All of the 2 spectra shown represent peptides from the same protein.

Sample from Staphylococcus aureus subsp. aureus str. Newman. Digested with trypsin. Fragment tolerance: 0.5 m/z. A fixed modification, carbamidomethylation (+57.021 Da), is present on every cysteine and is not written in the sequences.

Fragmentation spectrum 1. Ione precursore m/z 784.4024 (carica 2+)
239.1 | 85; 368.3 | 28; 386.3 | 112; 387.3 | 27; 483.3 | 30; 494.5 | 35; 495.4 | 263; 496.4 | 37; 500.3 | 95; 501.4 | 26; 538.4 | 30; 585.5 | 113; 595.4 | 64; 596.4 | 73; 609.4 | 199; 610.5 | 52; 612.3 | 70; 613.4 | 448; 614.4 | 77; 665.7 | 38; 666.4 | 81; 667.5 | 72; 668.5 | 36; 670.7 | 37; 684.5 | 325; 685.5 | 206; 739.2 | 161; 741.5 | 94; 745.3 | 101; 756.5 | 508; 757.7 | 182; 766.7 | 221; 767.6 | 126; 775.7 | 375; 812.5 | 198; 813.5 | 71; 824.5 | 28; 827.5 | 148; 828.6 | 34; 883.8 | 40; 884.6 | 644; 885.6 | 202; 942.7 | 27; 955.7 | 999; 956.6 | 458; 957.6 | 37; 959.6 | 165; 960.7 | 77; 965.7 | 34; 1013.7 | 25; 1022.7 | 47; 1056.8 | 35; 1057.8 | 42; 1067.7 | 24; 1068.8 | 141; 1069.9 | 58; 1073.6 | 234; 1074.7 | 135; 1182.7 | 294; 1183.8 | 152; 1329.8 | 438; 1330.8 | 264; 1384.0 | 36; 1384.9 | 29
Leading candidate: THFNIAGAFNPNVR[+10.0083], 0.99
Annotated peaks:
495.4 → y4
609.4 → y5
756.5 → y6
827.5 → y7
884.6 → y8
955.7 → y9
1068.8 → y10
1182.7 → y11
1329.8 → y12
665.7 → y12++
239.1 → b2
386.3 → b3
500.3 → b4
613.4 → b5
684.5 → b6
741.5 → b7
812.5 → b8
959.6 → b9
1073.6 → b10
368.3 → b3-H2O
483.3 → b4-NH3
595.4 → b5-H2O
596.4 → b5-NH3
666.4 → b6-H2O
942.7 → b9-NH3
585.5 → a5
775.7 → precursor-H2O++
387.3 → b3 isotope
496.4 → y4 isotope
501.4 → b4 isotope
610.5 → y5 isotope
614.4 → b5 isotope
757.7 → y6 isotope
813.5 → b8 isotope
828.6 → y7 isotope
885.6 → y8 isotope
956.6 → y9 isotope
960.7 → b9 isotope
1069.9 → y10 isotope
1074.7 → b10 isotope
1183.8 → y11 isotope
1330.8 → y12 isotope

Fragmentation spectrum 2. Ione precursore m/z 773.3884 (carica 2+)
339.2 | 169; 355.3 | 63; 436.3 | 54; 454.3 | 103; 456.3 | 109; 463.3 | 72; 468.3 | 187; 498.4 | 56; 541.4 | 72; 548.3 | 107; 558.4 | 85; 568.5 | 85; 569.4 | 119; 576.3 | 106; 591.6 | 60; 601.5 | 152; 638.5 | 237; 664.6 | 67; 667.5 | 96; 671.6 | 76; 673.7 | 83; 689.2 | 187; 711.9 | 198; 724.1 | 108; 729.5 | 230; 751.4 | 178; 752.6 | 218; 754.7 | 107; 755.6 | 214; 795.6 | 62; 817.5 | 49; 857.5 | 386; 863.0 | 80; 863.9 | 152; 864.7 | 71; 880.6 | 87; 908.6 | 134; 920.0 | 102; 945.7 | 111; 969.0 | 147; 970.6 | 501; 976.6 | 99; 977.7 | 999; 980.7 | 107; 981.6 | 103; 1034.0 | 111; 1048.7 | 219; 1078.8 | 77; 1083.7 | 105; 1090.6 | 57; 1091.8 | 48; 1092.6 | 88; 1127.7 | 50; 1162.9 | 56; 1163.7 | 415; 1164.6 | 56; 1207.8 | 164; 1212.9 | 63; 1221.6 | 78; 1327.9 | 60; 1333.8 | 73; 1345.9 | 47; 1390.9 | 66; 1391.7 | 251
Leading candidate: MSDEILQQFEAVK[+8.0142], 0.99
Annotated peaks:
454.3 → y4
601.5 → y5
729.5 → y6
857.5 → y7
970.6 → y8
1083.7 → y9
1212.9 → y10
1327.9 → y11
664.6 → y11++
463.3 → b4
576.3 → b5
817.5 → b7
1092.6 → b9
1221.6 → b10
1391.7 → b12
436.3 → y4-H2O
558.4 → b5-H2O
548.3 → a5

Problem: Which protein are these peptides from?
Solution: 5-methyltetrahydrofolate-homocysteine methyltransferase (metH, A0A0H3KAS5).

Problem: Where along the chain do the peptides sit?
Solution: THFNIAGAFNPNVR (460-473), MSDEILQQFEAVK (543-555).

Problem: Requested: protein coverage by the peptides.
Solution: Coverage 4% (27/613 residues).